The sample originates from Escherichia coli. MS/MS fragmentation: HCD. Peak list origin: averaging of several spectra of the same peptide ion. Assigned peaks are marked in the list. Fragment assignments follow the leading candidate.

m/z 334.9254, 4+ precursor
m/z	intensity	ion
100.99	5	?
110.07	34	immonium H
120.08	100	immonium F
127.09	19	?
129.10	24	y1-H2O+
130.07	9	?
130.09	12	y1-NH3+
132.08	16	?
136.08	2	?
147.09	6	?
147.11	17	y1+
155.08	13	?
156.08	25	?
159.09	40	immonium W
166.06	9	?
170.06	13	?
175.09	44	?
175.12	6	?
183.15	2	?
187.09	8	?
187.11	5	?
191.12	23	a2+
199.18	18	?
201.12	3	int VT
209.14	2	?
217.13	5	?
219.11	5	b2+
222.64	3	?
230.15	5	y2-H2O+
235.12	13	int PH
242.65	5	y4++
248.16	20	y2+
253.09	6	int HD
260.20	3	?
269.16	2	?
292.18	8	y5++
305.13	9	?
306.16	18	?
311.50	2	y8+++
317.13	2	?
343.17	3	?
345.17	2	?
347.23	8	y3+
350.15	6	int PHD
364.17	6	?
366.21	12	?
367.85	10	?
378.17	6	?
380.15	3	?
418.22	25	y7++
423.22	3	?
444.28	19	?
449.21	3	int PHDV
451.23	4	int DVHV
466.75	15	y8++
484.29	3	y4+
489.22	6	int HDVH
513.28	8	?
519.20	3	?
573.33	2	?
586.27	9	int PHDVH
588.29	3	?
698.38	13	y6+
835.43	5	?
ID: AFWPHDVHVTK, 99%
Theoretical neutral mass: 1335.6724 Da; Share of listed intensity explained: 55%; Protein: Cytochrome c-type protein NrfB (nrfB, P0ABL1); Position in protein: 125-135